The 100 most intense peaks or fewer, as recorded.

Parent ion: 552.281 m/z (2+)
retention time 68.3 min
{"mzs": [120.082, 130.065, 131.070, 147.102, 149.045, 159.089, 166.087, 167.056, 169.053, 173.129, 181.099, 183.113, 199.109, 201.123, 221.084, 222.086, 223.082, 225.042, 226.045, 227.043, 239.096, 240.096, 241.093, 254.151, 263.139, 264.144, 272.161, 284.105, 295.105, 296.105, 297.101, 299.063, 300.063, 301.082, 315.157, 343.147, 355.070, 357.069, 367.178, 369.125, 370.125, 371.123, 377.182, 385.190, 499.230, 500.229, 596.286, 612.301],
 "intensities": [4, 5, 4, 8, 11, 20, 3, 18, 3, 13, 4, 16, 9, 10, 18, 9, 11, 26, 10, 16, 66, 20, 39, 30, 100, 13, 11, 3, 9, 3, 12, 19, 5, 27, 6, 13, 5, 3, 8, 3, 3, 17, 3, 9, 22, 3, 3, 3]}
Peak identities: 166.09: y1+, 263.14: y2+, 377.18: y3+, 201.12: b2+, 272.16: b3+, 183.11: b2-H2O+, 254.15: b3-H2O+, 173.13: a2+, 367.18: PTW-H2O internal, 385.19: PTW internal, 499.23: PTWN internal, 596.29: PTWNP internal, 120.08: immonium F, 264.14: y2+ isotope, 500.23: PTWN internal isotope
Candidate peptides:
#1 LSAAPTWNPF (confidence 0.99)
PTMs: none | Calculated mass: 1102.5447 Da | Backbone bonds with an ion: 5 of 9 | Source protein: DUF1134 domain-containing protein (BruAb1_1583, Q57BS6)

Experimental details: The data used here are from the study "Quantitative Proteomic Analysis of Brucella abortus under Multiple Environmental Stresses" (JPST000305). The origin of the sample is Brucella abortus. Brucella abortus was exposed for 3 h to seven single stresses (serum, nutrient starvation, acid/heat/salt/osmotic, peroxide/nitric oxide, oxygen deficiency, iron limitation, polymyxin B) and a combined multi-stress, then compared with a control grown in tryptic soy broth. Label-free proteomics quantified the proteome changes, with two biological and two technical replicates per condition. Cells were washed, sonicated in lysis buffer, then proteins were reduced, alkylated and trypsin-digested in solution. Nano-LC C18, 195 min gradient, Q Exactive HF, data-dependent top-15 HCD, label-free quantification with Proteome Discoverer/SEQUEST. Conditions of this sample: strain: 104-M; material: cells. The protein sample was treated with trypsin for digestion.